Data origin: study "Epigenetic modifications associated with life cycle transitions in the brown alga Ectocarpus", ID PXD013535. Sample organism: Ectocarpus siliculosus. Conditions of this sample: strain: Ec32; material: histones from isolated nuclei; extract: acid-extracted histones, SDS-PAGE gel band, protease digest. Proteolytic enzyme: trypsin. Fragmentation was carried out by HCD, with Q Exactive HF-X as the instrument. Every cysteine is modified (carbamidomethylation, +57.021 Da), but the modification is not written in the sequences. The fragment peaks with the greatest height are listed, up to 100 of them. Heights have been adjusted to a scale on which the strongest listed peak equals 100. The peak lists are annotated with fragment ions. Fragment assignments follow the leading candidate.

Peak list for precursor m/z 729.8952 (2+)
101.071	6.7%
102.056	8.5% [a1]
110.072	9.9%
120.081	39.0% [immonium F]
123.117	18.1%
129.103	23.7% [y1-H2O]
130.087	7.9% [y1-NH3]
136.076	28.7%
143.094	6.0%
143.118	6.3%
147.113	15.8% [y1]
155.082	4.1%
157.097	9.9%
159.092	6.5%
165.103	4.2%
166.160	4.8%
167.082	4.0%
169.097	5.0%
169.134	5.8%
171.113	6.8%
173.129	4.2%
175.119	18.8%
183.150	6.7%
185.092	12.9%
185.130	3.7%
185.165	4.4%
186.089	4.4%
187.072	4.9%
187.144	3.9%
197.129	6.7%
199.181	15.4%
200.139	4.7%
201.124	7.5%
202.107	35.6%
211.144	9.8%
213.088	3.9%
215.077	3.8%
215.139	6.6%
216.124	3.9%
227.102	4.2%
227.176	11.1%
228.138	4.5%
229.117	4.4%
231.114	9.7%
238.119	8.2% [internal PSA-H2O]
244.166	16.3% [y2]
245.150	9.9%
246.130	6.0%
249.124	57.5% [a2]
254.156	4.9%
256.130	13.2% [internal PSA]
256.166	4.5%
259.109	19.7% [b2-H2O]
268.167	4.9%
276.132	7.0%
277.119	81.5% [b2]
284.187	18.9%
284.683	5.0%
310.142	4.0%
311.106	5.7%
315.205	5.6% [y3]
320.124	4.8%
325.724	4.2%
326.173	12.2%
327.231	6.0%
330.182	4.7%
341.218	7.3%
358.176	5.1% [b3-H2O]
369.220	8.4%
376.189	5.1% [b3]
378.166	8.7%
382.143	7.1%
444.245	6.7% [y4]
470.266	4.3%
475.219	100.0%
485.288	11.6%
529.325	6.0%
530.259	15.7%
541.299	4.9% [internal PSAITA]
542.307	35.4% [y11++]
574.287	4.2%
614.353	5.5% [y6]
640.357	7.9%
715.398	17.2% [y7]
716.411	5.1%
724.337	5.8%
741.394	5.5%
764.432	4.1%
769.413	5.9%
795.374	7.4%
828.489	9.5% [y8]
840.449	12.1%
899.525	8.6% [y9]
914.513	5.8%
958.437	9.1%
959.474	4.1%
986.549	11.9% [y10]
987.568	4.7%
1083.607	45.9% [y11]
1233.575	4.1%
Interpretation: EFVPSAITAVEAPK
Certainty: confident
Alternatives: n/a
Molecular formula: C67H107N15O21
Error: -0.5 ppm
Intensity explained: 40%
Bond coverage: 11 of 13
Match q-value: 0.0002
Species: Ectocarpus siliculosus
Residues whose order the peaks leave open: E1-F2, A9-V10
Probably mixed in: LIFQYASFNNSR, 2+, precursor 730.37. Ions: y1 175.119, b2 227.176, y6 724.337, y7 795.374, y8 958.437, y10 1233.575